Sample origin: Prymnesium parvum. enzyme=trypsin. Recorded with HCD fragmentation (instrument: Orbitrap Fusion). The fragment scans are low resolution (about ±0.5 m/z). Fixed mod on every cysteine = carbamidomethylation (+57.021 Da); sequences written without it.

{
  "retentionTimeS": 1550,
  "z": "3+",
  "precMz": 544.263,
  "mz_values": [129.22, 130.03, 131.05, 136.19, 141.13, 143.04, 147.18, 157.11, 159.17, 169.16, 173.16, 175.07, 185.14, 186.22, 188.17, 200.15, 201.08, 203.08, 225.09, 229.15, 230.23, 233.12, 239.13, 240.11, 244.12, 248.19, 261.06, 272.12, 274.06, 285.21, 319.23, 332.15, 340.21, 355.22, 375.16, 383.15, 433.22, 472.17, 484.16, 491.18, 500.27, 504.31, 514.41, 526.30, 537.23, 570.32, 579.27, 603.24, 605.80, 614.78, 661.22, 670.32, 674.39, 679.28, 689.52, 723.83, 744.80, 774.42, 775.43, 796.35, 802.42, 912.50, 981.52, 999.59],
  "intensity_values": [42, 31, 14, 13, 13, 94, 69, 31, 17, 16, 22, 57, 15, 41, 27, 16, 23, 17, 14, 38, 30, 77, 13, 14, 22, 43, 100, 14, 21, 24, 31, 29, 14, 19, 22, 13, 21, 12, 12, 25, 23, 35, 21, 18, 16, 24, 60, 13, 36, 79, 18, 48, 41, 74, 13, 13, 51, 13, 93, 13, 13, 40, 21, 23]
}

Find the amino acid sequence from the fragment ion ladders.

The precursor appears at m/z 544.263 with charge 3+; its neutral mass is 1629.767 Da.

y ions in order from the C-terminus, measured from water plus a proton (19.018):
y1 147.18: +128.16 = K/Q
y2 248.19: +101.01 = T
y3 319.23: +71.04 = A
y4 433.22: +113.99 = N
y5 504.31: +71.09 = A
y6 603.24: +98.93 = V
y7 674.39: +71.15 = A
y8 775.43: +101.04 = T
y9 912.50: +137.07 = H
y10 999.59: +87.09 = S
From the last y ion to the whole peptide (MH+): 631.18 = an unread stretch

The b ladder begins at 1.007 (a proton) and is read from the N-terminus:
b2 143.04: +142.03 = a gap consistent with A + A
b3 274.06: +131.02 = M

Given the precursor mass, the b ion at 274.06 and the y ion at 999.59 break bonds that are 358.13 apart: an unread stretch

Putting the steps together: [gap 142.03]M[gap 358.13]SHTAVANAT(K/Q). This is not a full sequence.

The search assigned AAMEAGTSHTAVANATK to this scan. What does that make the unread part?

Gap 142.03 -> AA (142.074)
Gap 358.13 -> EAGT (358.149)
Total: 1629.778 Da calculated, 1629.767 Da from the precursor.

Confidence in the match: 0.99
Annotated peaks:
| m/z | ion |
|---|---|
| 143.04 | b2 |
| 147.18 | y1 |
| 248.19 | y2 |
| 274.06 | b3 |
| 319.23 | y3 |
| 375.16 | a4 |
| 433.22 | y4 |
| 500.27 | y10^2+ |
| 504.31 | y5 |
| 570.32 | y12-H2O^2+ |
| 579.27 | y12^2+ |
| 603.24 | y6 |
| 614.78 | y13^2+ |
| 674.39 | y7 |
| 679.28 | y14^2+ |
| 744.80 | y15^2+ |
| 775.43 | y8 |
| 912.50 | y9 |
| 981.52 | y10-H2O |
| 999.59 | y10 |